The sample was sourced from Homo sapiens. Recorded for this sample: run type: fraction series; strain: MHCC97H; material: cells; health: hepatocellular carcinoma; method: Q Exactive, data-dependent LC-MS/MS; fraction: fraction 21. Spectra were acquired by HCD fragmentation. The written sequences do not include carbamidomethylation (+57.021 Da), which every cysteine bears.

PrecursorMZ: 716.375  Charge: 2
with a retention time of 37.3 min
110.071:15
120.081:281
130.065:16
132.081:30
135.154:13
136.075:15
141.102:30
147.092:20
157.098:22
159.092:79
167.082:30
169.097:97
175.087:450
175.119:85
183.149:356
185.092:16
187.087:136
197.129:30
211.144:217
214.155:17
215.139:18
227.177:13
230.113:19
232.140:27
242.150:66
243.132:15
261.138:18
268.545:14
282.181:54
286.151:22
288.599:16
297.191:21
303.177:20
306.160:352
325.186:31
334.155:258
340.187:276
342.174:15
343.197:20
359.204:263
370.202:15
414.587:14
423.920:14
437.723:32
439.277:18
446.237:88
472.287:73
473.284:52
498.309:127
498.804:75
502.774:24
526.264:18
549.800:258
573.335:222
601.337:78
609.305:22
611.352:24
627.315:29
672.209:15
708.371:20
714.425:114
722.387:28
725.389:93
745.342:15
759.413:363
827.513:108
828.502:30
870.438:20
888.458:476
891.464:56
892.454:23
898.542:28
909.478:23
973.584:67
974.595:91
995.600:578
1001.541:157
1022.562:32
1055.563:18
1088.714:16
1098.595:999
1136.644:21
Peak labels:
y1 +R	175.119
y3 +PS	359.204
y4 +I	472.287
y5 +T	573.335
y6 +W	759.413
y7 +E	888.458
y8 +L	1001.541
y9 +P	1098.595
y9++	549.800
b2 +FW	334.155
y3-NH3	342.174
y7-H2O	870.438
a2	306.160
internal PS-CO	157.098
internal PS-H2O	167.082
internal PL-CO	183.149
internal PS	185.092
internal TI-H2O	197.129
internal PL	211.144
internal TI	215.139
internal LE	243.132
internal PLE	340.187
internal WPLE	526.264
internal PLEWT	627.315
imm. F	120.081
imm. W	159.092
Peptide: FWPLEWTIPSR
Certainty: 99%
Close rivals: none
Modified residues: none; Calculated mass: 1430.7347 Da; Share of listed intensity explained: 61%; Bond coverage: 8 of 10; From protein: Thioredoxin reductase 1, cytoplasmic (TXNRD1, Q16881); Taxon: Homo sapiens